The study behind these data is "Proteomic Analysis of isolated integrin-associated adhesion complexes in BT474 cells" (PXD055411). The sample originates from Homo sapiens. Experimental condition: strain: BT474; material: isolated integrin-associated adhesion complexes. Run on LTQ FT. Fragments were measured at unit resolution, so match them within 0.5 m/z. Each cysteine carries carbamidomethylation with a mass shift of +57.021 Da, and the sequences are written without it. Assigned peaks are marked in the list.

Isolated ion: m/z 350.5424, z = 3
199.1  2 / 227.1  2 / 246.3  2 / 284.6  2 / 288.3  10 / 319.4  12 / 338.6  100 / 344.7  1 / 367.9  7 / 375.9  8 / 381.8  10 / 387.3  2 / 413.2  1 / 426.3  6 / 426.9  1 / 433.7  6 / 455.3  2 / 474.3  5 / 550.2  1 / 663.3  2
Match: unassigned